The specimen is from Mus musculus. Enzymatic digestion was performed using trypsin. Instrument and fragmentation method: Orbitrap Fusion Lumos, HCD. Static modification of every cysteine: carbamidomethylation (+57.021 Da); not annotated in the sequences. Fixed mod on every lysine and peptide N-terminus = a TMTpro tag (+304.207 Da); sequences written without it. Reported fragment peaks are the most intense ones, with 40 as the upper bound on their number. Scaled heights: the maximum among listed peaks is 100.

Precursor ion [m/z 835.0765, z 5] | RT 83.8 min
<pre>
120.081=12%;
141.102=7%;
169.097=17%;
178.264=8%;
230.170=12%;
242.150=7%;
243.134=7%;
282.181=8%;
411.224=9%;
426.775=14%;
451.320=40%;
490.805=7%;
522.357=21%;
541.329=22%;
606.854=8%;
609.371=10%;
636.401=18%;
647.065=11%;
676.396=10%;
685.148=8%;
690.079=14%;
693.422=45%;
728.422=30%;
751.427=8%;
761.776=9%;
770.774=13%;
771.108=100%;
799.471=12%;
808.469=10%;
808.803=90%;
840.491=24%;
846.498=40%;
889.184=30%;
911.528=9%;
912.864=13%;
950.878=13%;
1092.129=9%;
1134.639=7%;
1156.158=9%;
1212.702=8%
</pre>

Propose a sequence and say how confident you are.
KDQTPGKGTLEDQIIQANPALEAFGNAK (confident)

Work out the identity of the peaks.
ion	m/z
imm F	120.081
PA-CO internal	141.102
PA internal	169.097
QI internal	242.150
LE internal	243.134
PAL internal	282.181
PALE internal	411.224
b(2) 2+	426.775
y(1)	451.320
b(3) 2+	490.805
y(2)	522.357
b(4) 2+	541.329
b(9) 3+	609.371
y(3)	636.401
b(10) 3+	647.065
y(4)-NH3	676.396
b(11) 3+	690.079
y(4)	693.422
b(12) 3+	728.422
b(13) 3+	771.108
b(14) 3+	808.803
y(5)	840.491
b(15) 3+	846.498
b(16) 3+	889.184
y(6)	911.528
b(17) 3+	912.864
b(18) 3+	950.878
b(12) 2+	1092.129
b(13) 2+	1156.158
b(14) 2+	1212.702

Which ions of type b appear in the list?
b2, b3, b4, b9, b10, b11, b12, b13, b14, b15, b16, b17 and b18.

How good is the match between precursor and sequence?
Expected m/z 835.0759; deviation +0.7 ppm.

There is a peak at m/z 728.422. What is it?
The ion observed at m/z 728.422 is b(12) 3+. It represents the first 12 residues (KDQTPGKGTLED), charge 3+.

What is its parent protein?
Myosin-7 (Myh7, Q91Z83), residues 207 to 234.